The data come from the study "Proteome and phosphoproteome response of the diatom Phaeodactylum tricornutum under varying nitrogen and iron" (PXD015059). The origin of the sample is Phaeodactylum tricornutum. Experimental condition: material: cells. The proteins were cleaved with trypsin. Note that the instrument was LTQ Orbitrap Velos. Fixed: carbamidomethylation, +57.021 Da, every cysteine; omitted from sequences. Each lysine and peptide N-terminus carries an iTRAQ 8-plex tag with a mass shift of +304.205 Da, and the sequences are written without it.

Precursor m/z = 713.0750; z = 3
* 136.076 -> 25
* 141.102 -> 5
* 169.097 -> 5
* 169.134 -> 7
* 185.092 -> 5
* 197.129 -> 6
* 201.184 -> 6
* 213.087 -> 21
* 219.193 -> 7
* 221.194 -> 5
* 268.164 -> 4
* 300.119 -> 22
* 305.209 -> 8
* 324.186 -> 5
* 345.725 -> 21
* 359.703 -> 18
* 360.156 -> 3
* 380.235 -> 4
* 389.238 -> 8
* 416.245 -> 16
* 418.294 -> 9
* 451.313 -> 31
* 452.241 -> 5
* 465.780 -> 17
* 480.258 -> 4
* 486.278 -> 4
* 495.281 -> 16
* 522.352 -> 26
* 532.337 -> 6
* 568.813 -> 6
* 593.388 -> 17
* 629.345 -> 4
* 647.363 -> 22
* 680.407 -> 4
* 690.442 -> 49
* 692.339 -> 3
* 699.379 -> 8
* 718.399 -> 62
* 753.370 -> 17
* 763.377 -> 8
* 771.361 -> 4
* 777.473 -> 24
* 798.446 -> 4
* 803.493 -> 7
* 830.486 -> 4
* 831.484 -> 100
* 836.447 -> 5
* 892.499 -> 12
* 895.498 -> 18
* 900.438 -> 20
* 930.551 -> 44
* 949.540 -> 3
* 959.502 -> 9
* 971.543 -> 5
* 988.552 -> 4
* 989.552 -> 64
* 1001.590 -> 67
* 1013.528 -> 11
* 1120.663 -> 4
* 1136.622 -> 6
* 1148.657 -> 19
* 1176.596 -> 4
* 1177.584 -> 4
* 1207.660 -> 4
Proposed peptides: {"LNDALVAFPDSPAAK": "99%"}
Modifications: only the fixed ones
Precursor error: -0.4 ppm
Intensity explained: 73%
Bond coverage: 14 of 14
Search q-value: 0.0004
Protein match: Uncharacterized protein (PTTT1_LOCUS10866, A0A8J9X0C9)
Observed mass: 2136.203 Da
Order taken from the database: none
Fragment assignments: 831.484 b5 | 1001.590 b7 | 989.552 y7 | 718.399 b4 | 690.442 y4 | 930.551 b6 | 451.313 y1 | 522.352 y2 | 777.473 y5 | 647.363 b3 | 300.119 int PDS | 345.725 y4(2+) | 213.087 int PD | 1148.657 b8 | 593.388 y3 | 495.281 y7(2+) | 892.499 y6 | 418.294 b1 | 305.209 whole tag | 389.238 y5(2+) | 803.493 a5 | 568.813 y8(2+) | 532.337 b2 | 1136.622 y8 | 141.102 int PA-CO | 971.543 y7-H2O | 185.092 int SP | 169.097 int PA | 486.278 y7-H2O(2+) | 1120.663 a8 | 380.235 y5-H2O(2+) | 1207.660 y9 | 360.156 int FPD